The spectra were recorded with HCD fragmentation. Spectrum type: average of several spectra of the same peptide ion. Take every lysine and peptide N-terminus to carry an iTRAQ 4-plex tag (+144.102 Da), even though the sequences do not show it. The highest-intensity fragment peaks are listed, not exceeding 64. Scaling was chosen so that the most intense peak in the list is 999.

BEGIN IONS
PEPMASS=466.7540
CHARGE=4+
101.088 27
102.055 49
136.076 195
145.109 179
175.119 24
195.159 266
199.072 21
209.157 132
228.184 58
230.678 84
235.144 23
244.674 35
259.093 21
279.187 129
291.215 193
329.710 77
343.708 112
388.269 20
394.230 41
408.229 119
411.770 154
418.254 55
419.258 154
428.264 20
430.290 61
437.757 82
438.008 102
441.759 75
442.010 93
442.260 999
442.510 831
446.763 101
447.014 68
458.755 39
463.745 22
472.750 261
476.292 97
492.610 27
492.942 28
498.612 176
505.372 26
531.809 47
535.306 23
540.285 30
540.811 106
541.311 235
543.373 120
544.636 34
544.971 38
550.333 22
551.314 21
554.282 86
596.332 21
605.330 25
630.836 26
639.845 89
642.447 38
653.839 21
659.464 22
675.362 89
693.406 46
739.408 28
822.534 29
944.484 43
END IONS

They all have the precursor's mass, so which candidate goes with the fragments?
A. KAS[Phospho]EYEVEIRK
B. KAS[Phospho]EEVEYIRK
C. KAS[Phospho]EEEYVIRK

Result: C, KAS[Phospho]EEEYVIRK.

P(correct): 0.99
Peak assignments: precursor-H3PO4^4+ = 442.260, precursor-H3PO4^4+ M+1 = 442.510, b6-H3PO4^2+ = 472.750, imm Y = 136.076, y1 = 291.215, tag ion = 145.109, y5^2+ = 411.770, b1^2+ = 209.157, b3-H3PO4^2+ = 279.187, y3-NH3 = 543.373, b5-H3PO4^2+ = 408.229, b4-H3PO4^2+ = 343.708, y7^2+ = 540.811, y6^2+ = 476.292, y9-H3PO4^2+ = 639.845, y10-H3PO4^2+ = 675.362, b7-H3PO4^2+ = 554.282, y2-NH3 = 430.290, imm E = 102.055, y7-H2O^2+ = 531.809, b6-H3PO4 = 944.484, y4-NH3 = 642.447, b2^2+ = 244.674, y5 = 822.534, y8^2+ = 605.330, y4 = 659.464, int EE = 259.093, y8-H2O^2+ = 596.332